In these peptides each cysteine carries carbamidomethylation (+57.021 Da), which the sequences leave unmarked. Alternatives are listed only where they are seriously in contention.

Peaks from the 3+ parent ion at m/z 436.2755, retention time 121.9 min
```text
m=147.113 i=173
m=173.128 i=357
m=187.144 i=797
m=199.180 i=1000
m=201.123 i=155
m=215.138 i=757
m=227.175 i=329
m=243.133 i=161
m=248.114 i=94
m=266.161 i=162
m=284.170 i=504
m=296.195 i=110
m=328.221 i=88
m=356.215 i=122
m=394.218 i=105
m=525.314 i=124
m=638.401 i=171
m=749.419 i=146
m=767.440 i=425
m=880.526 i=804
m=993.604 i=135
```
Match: VTLILELLQHK (firm)
Modifications: none; Formula: C61H107N15O16; Error: +2.0 ppm; Explained intensity: 96%; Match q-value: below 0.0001; Protein: HEAT repeat-containing protein 1 (HEATR1, Q9H583); Location: 1207-1217; Taxon: Homo sapiens; Residues whose order the peaks leave open: V1-T2, L8-Q9
Annotated peaks:
  147.11 y1+
  173.13 a2+
  187.14 TL-CO internal
  199.18 LI-CO internal
  201.12 b2+
  215.14 TL internal
  227.18 LI internal
  243.13 LE internal
  266.16 y2-H2O+
  284.17 y2+
  296.20 b3-H2O+
  328.22 TLI internal
  356.22 ILE internal
  394.22 y3-H2O+
  525.31 y4+
  638.40 y5+
  767.44 y6+
  880.53 y7+
  993.60 y8+

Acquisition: In terms of species, the sample is from Homo sapiens. Protein digestion was performed with trypsin. Recorded on Q Exactive HF.